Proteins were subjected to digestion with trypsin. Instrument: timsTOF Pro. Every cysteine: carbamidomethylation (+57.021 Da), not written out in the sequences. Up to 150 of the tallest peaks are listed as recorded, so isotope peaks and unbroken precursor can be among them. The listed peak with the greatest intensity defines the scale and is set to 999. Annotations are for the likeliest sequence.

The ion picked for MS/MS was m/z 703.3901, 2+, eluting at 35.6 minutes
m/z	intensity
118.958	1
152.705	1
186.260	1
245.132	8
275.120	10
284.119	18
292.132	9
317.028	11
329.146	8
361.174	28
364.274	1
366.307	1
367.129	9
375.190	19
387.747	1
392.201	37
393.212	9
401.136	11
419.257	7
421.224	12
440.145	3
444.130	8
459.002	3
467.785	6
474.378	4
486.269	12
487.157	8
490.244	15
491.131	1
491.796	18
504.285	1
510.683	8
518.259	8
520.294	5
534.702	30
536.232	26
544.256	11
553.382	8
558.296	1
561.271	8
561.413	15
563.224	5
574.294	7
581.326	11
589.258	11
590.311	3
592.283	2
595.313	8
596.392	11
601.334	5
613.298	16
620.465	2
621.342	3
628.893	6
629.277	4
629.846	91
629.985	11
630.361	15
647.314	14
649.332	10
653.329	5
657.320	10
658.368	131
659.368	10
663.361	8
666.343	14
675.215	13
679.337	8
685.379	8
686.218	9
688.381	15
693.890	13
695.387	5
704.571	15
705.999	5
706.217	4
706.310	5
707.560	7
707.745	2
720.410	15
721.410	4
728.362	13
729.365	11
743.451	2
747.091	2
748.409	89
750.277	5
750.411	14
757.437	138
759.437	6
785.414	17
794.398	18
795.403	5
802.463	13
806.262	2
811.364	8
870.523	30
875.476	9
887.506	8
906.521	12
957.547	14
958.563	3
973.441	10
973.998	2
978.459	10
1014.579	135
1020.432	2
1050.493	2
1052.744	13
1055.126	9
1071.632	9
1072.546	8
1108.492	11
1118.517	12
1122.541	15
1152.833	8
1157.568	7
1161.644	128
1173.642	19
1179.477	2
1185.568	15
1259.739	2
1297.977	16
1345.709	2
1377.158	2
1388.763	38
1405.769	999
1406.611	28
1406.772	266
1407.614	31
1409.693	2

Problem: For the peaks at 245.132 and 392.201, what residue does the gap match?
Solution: The observed gap, 147.069, agrees with the residue mass of phenylalanine (F), 147.068.

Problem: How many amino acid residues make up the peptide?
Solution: A total of 12 residues.

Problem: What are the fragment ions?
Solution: 658.368 = y5+, 757.437 = y6+ +V, 870.523 = y7+ +L, 957.547 = y8+ +S, 1014.579 = y9+ +G, 1161.644 = y10+ +F, 581.326 = y10++, 629.846 = y11++ +P, 245.132 = b2+ +FP, 392.201 = b3+ +F, 649.332 = b6+ +GSL, 748.409 = b7+ +V, 621.342 = y11-NH3++, 720.410 = a7+, 1405.769 = p+, 292.132 = internal FGS, 601.334 = internal PFGSLV, 659.368 = y5+ isotope, 721.410 = a7+ isotope, 1406.772 = p+ isotope

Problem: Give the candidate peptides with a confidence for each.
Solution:
1) FPFGSLVPLWSR	0.99